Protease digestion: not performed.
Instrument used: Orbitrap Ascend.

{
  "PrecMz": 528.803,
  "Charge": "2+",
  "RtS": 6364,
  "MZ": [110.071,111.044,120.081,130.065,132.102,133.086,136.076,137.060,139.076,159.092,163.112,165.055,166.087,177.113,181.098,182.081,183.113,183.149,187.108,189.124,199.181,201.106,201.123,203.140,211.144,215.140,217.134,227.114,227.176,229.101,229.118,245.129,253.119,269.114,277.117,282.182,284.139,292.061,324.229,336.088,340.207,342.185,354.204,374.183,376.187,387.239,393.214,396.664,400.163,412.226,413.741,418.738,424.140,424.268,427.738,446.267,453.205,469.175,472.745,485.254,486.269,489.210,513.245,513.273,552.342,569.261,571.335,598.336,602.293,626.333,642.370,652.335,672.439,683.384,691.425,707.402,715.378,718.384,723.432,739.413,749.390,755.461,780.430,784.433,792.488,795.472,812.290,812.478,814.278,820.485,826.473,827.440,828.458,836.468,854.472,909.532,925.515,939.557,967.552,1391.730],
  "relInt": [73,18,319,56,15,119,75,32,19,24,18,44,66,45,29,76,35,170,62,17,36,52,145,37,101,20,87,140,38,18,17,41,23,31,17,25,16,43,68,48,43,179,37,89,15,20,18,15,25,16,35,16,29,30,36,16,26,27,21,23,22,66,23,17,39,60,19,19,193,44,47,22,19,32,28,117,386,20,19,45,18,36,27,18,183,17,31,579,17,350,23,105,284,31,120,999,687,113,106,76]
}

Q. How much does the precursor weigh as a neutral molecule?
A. Take the m/z, subtract 1.00728, multiply what remains by 2, and you get 1055.591 Da.

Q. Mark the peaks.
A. 203.14 is y2 | 486.27 is y4 | 642.37 is y5 | 755.46 is y6 | 812.48 is y7 | 909.53 is y8 | 245.13 is b2 | 571.34 is b5 | 854.47 is b7 | 427.74 is b7++ | 967.55 is b8 | 284.14 is b3-H2O | 217.13 is a2 | 826.47 is a7 | 939.56 is a8 | 424.27 is internal PGLR | 707.40 is internal PGLRPW | 120.08 is immonium F | 159.09 is immonium W

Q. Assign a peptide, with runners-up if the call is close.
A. FPGLRPWLA
Confidence: 99%
Probable co-eluting peptide: MPILIDFHA, 2+, precursor 528.78. Ions: 227.11 is y2 | 229.10 is b2 | 342.19 is b3 | 374.18 is y3 | 489.21 is y4 | 602.29 is y5 | 683.38 is b6 | 715.38 is y6 | 828.46 is y7 | 925.52 is y8